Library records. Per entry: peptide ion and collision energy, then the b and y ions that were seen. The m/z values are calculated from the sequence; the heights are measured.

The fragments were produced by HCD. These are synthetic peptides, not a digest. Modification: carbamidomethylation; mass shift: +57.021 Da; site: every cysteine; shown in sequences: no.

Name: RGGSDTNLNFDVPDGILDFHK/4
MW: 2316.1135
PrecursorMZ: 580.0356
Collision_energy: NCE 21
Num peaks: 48
147.113 17 y1
214.130 3 b2
271.151 8 b3
273.637 40 y4^2+
284.172 11 y2
287.633 53 b6^2+
330.179 22 y5^2+
344.654 108 b7^2+
347.850 9 y9^3+
358.183 22 b4
380.873 5 y10^3+
386.721 4 y6^2+
401.196 234 b8^2+
415.232 22 y7^2+
431.240 27 y3
458.218 83 b9^2+
468.238 104 y12^3+
472.745 6 y8^2+
473.210 198 b5
506.253 74 y13^3+
521.272 717 y9^2+
531.752 125 b10^2+
543.947 86 y14^3+
546.267 45 y4
570.806 360 y10^2+
574.258 214 b6
581.962 15 y15^3+
589.265 21 b11^2+
615.644 4 y16^3+
628.320 423 y11^2+
638.799 5 b12^2+
659.351 72 y5
687.326 4 b13^2+
688.301 999 b7
701.854 639 y12^2+
758.875 676 y13^2+
772.435 5 y6
801.385 162 b8
815.417 87 y14^2+
829.457 34 y7
872.439 14 y15^2+
915.428 87 b9
944.484 17 y8
1041.536 262 y9
1140.605 13 y10
1177.523 3 b11
1255.632 16 y11
1276.592 3 b12

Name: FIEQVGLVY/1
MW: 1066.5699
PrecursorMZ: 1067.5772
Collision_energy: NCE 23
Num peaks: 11
261.160 23 b2
281.150 11 y2
390.202 37 b3
518.261 167 b4
550.324 76 y5
617.329 378 b5
674.351 194 b6
678.382 70 y6
787.435 770 b7
807.425 49 y7
886.503 999 b8

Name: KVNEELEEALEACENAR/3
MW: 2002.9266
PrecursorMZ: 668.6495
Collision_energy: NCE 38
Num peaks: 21
175.119 278 y1
228.171 20 b2
246.156 111 y2
325.140 40 y5^2+
342.214 27 b3
360.199 288 y3
421.716 20 b7^2+
489.242 319 y4
600.299 199 b5
649.272 607 y5
678.338 27 b12^2+
713.383 240 b6
720.309 999 y6
842.425 303 b7
849.352 847 y7
962.436 244 y8
971.468 360 b8
1033.473 65 y9
1042.505 287 b9
1155.589 51 b10
1162.516 45 y10

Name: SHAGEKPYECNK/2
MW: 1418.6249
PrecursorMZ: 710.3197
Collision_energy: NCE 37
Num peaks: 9
225.098 999 b2
261.156 50 y2
296.135 219 b3
421.186 153 y3
482.199 165 b5
810.345 346 y6
938.440 130 y7
1124.504 132 y9
1195.541 171 y10

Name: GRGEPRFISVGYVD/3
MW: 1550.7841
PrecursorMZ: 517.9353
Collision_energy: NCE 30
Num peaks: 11
134.045 122 y1
214.130 4 b2
233.113 79 y2
327.178 3 b6^2+
400.194 34 b4
457.254 7 b8^2+
500.770 21 b9^2+
550.304 34 b10^2+
578.815 473 b11^2+
660.346 999 b12^2+
709.881 166 b13^2+

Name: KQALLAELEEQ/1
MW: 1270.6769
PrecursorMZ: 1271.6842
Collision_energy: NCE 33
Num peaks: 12
147.076 220 y1
257.161 177 b2
328.198 312 b3
405.162 107 y3
441.282 467 b4
554.366 919 b5
625.403 786 b6
754.446 999 b7
831.409 120 y7
867.530 878 b8
996.572 661 b9
1125.615 568 b10

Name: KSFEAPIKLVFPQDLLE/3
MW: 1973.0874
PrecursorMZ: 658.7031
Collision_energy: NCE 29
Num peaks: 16
148.060 999 y1
261.145 398 y2
492.245 30 b4
557.337 121 b10^2+
563.282 166 b5
630.871 225 b11^2+
714.367 41 y6
743.427 59 b13^2+
773.419 48 b7
800.940 736 b14^2+
857.482 441 b15^2+
861.435 47 y7
901.514 37 b8
914.024 144 b16^2+
1113.667 50 b10
1260.735 53 b11

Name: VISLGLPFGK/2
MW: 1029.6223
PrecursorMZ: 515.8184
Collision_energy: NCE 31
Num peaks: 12
147.113 37 y1
204.134 42 y2
213.160 359 b2
300.192 97 b3
351.203 16 y3
448.255 499 y4
470.297 20 b5
561.340 35 y5
618.361 298 y6
731.445 128 y7
818.477 999 y8
931.561 55 y9

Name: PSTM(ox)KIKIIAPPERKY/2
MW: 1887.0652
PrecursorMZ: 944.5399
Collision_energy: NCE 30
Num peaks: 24
182.081 26 y1
286.140 59 b3
310.176 21 y2
433.175 85 b4
466.277 102 y3
561.270 239 b5
674.354 271 b6
692.373 55 y5
728.456 29 y12^2+
789.425 999 y6
789.955 66 b14^2+
801.974 45 y13^2+
802.449 123 b7
852.497 112 y14^2+
860.462 571 y7
896.013 49 y15^2+
915.533 169 b8
973.547 560 y8
1028.617 167 b9
1086.631 471 y9
1099.654 269 b10
1214.726 552 y10
1327.810 283 y11
1455.905 72 y12